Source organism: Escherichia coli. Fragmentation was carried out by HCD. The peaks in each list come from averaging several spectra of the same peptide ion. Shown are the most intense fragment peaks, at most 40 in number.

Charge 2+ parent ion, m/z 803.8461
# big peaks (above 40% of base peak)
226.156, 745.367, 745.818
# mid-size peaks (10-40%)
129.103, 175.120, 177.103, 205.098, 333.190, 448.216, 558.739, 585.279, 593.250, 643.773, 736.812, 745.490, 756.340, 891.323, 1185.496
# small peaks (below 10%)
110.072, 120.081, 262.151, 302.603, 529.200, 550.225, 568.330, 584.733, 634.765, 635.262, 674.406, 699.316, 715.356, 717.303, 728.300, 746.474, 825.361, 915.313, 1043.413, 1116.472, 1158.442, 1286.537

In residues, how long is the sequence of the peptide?
Residues: 14.

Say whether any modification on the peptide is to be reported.
Yes, this peptide has carbamidomethylation on C4 and carbamidomethylation on C7.

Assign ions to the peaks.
{"175.12": "y1+ +R", "262.15": "y2+ +S", "333.19": "y3+ +A", "448.22": "y4+ +D", "585.28": "y5+ +H", "699.32": "y6+ +N", "756.34": "y7+ +G", "205.10": "b2+ +GF", "177.10": "a2+", "110.07": "immonium H", "120.08": "immonium F"}

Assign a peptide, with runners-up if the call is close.
GFTC(cam)PKC(cam)GNHDASR
Posterior probability: 0.99